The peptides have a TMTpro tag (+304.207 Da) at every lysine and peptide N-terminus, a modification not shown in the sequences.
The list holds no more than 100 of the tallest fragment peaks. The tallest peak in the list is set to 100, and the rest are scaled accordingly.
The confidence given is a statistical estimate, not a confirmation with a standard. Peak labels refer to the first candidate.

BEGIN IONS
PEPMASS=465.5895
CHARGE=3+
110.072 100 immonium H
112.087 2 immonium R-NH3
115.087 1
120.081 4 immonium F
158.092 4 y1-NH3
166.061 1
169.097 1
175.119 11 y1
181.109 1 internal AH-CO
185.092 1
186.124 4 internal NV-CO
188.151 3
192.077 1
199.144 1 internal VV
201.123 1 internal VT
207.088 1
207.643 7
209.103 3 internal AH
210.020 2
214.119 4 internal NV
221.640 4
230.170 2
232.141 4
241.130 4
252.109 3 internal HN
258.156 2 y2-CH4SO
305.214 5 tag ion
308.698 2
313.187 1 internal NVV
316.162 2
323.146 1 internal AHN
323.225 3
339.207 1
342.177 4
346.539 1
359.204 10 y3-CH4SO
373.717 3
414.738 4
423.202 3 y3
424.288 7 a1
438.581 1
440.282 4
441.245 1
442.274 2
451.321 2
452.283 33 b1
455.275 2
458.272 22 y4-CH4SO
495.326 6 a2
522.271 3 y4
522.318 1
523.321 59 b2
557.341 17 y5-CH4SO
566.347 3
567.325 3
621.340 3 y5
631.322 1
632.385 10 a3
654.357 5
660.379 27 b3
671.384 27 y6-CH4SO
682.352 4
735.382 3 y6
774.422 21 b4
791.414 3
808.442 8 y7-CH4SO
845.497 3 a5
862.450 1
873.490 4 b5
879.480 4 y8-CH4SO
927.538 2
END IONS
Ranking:
1. FAHNVVTM[Oxidation]R [0.99]
PTMs: oxidation on M8
Elemental formula: C55[13C]7H100N16[15N]2O16S
Precursor error: +0.4 ppm
Share of listed intensity explained: 82%
Organism: Homo sapiens
Observed mass: 1393.747 Da
Residues whose order the peaks leave open: T7-M8

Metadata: Sample species: Homo sapiens. The proteins underwent trypsin digestion. The instrument in this experiment was Q Exactive HF-X. Peaks come from MaxQuant's processed lists, in which most multiply charged fragments are given as 1+.